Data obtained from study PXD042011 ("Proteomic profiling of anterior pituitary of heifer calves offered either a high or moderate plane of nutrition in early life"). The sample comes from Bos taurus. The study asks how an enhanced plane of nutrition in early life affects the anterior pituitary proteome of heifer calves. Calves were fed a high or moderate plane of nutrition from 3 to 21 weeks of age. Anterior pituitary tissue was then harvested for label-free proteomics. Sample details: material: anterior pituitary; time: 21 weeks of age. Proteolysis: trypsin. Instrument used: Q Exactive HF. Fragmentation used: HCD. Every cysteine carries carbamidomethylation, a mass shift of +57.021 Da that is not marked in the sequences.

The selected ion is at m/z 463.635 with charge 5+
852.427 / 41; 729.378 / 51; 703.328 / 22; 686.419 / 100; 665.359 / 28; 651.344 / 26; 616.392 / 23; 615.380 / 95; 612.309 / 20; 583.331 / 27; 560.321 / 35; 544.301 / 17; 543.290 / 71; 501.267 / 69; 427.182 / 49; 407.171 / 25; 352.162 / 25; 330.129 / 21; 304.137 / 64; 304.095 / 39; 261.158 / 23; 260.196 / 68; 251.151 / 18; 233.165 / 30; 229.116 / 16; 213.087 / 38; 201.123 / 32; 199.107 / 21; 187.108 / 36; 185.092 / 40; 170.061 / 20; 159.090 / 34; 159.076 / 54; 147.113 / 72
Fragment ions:
147.113 → y1
260.196 → y2
583.331 → y4
852.427 → y7
159.076 → b2
501.267 → b5
729.378 → b7
330.129 → int DVD
352.162 → int DVH
427.182 → int PDVD
159.090 → immonium W
Suggested sequence: SAKVDIDAPDVDVHGPDWHLK, probability 0.90
Molecular formula: C103H156N28O33; Theoretical neutral mass: 2313.1390 Da; Explained intensity: 38%; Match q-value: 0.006; Neutral mass: 2313.139 Da